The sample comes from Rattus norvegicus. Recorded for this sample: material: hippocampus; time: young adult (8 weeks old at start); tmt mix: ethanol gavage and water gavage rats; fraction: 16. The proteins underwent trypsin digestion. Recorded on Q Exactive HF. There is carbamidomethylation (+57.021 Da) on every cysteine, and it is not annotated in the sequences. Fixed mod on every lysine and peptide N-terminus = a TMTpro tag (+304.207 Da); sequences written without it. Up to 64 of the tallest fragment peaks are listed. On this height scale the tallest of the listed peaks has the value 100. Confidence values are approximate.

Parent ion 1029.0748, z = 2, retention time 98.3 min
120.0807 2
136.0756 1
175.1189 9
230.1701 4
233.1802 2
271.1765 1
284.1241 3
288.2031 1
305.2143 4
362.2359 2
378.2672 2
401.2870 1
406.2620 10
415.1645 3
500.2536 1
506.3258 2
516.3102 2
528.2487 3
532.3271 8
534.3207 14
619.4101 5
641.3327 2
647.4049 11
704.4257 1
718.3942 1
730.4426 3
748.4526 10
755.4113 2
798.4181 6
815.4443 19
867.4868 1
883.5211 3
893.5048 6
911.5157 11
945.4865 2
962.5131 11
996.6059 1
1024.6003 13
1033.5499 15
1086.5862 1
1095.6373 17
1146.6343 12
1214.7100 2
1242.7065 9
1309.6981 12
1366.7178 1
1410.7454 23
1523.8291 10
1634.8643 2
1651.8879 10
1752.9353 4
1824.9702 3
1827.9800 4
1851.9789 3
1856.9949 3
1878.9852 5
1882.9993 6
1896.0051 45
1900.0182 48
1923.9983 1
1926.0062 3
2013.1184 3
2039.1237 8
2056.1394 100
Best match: TQITYLAFPGEMLLR, confident, 99%
Calculated mass: 2056.1352 Da
Mass error: -0.1 ppm
Bonds covered: 13 of 14
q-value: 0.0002
Source protein: Amino acid transporter (Slc1a4, A6JQ21)
Organism: Rattus norvegicus
Measured neutral mass: 2056.135 Da
Residues the ladder does not order: G10-E11
Fragment ions:
120.0807 2 immonium F
136.0756 1 immonium Y
175.1189 9 y1
230.1701 4 unassigned
233.1802 2 unassigned
271.1765 1 y2-NH3
284.1241 3 internal-PGE
288.2031 1 y2
305.2143 4 intact tag
362.2359 2 unassigned
378.2672 2 a1
401.2870 1 y3
406.2620 10 b1
415.1645 3 internal-PGEM
500.2536 1 unassigned
506.3258 2 a2
516.3102 2 b2-H2O
528.2487 3 internal-PGEML
532.3271 8 y4
534.3207 14 b2
619.4101 5 a3
641.3327 2 internal-PGEMLL
647.4049 11 b3
704.4257 1 unassigned
718.3942 1 y6
730.4426 3 b4-H2O
748.4526 10 b4
755.4113 2 unassigned
798.4181 6 y7-NH3
815.4443 19 y7
867.4868 1 unassigned
883.5211 3 a5
893.5048 6 b5-H2O
911.5157 11 b5
945.4865 2 y8-NH3
962.5131 11 y8
996.6059 1 a6
1024.6003 13 b6
1033.5499 15 y9
1086.5862 1 unassigned
1095.6373 17 b7
1146.6343 12 y10
1214.7100 2 a8
1242.7065 9 b8
1309.6981 12 y11
1366.7178 1 unassigned
1410.7454 23 y12
1523.8291 10 y13
1634.8643 2 y14-NH3
1651.8879 10 y14
1752.9353 4 b13-NH3
1824.9702 3 unassigned
1827.9800 4 unassigned
1851.9789 3 unassigned
1856.9949 3 unassigned
1878.9852 5 unassigned
1882.9993 6 unassigned
1896.0051 45 unassigned
1900.0182 48 unassigned
1923.9983 1 unassigned
1926.0062 3 unassigned
2013.1184 3 unassigned
2039.1237 8 unassigned
2056.1394 100 unassigned